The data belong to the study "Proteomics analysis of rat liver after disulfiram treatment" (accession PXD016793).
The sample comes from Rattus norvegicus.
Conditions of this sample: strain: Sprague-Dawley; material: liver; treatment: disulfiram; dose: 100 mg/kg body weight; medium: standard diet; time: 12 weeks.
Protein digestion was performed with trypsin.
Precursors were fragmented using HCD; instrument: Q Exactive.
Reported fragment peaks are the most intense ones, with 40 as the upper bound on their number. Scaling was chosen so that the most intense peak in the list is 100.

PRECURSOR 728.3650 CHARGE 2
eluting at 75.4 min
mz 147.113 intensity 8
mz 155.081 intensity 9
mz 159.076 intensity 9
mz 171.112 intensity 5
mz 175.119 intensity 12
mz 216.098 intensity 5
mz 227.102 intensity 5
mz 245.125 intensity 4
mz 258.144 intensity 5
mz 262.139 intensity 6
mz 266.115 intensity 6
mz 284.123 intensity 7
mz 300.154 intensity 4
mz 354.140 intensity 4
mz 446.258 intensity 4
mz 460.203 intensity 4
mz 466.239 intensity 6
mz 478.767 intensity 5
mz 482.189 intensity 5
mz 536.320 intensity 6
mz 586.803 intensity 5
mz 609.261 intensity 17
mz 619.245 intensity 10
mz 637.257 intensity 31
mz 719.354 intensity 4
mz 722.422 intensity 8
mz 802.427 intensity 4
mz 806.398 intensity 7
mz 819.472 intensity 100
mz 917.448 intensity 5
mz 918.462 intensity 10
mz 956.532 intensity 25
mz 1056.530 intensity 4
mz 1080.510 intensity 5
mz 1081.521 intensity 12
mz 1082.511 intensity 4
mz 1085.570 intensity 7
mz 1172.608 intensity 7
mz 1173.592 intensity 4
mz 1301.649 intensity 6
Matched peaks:
- 175.119: y1
- 536.320: y4
- 722.422: y6
- 819.472: y7
- 956.532: y8
- 478.767: y8(2+)
- 1085.570: y9
- 1172.608: y10
- 586.803: y10(2+)
- 1301.649: y11
- 155.081: b2
- 284.123: b3
- 637.257: b6
- 266.115: b3-H2O
- 482.189: b5-H2O
- 619.245: b6-H2O
- 609.261: a6
- 719.354: parent-H2O(2+)
- 227.102: int. PE
- 354.140: int. SEH
ID: GPESEHPSVTLFR
ID confidence: high
Modifications: none | Theoretical neutral mass: 1454.7154 Da | Precursor mass error: +0.0 ppm | Share of listed intensity explained: 71% | Cleavages seen: 8 of 12 | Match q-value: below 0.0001 | Precursor neutral mass: 1454.715 Da